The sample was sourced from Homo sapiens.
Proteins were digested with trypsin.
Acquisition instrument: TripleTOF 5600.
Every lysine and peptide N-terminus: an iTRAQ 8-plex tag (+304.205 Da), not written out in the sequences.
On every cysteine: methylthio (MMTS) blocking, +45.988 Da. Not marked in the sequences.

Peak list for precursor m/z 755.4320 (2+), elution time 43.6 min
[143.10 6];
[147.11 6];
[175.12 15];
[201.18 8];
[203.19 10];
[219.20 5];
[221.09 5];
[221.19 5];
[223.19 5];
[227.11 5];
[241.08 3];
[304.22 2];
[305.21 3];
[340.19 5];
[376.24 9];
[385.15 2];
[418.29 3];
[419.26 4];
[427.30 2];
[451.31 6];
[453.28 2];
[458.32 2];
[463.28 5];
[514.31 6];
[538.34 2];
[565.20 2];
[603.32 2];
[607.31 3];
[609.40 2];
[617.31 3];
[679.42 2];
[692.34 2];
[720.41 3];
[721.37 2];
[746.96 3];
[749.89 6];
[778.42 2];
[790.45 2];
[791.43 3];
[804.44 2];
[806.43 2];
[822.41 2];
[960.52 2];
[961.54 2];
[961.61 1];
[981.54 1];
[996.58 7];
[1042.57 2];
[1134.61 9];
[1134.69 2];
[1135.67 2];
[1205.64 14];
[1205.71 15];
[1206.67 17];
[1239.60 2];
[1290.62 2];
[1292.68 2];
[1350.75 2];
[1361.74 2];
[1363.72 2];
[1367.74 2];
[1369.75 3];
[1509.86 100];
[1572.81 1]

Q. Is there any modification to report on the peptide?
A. The answer is no.

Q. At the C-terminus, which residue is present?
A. Arginine, i.e. R.

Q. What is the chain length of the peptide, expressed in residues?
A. The peptide has 11 residues.

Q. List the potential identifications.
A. ASSGLLYPLER [secure, 98%]

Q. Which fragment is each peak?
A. y1 +R 175.12; y4 +PLE 514.31; y6 +LY 790.45; y10 1134.61; b1 +A 376.24; b2 +S 463.28; b5 +SGL 720.41; b7 +LY 996.58; prec 1509.86; cleaved tag 305.21

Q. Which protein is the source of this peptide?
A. FACT complex subunit SSRP1 (SSRP1, Q08945), residues 347 to 357.

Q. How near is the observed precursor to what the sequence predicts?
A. Taking 755.4326 as the calculated m/z, the error equals -0.7 ppm.

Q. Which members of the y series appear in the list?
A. y1, y4, y6 and y10.

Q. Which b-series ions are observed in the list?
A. b1, b2, b5 and b7.